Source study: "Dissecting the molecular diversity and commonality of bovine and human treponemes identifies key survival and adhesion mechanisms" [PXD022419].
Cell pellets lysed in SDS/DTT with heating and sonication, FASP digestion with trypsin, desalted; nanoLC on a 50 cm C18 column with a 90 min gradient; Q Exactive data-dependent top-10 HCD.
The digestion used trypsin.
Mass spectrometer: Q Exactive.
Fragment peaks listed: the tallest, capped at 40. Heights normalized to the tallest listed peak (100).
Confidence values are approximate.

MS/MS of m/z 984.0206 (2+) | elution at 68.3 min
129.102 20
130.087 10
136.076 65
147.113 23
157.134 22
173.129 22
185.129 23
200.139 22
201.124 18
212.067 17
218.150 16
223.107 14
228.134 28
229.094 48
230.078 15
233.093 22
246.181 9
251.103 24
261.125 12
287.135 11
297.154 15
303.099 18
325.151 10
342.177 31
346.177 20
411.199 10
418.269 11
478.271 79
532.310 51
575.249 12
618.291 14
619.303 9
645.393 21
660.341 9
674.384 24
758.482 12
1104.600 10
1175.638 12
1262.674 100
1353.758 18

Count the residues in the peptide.
Its length is 18 residues.

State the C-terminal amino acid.
Residue: lysine (K).

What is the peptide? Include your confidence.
{"YSINNISATMNILNTAVK": "near certain, 99%"}

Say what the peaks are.
ion	m/z
y1-H2O	129.102
y1-NH3	130.087
immonium Y	136.076
y1	147.113
int. SI-CO	173.129
int. IN-CO	200.139
int. SI	201.124
a2	223.107
int. IN	228.134
int. NN	229.094
b2-H2O	233.093
y2	246.181
b2	251.103
int. NTA	287.135
int. INN	342.177
b3-H2O	346.177
y4	418.269
y5	532.310
b5-NH3	575.249
y6	645.393
y7	758.482
y10	1104.600
y11	1175.638
y12	1262.674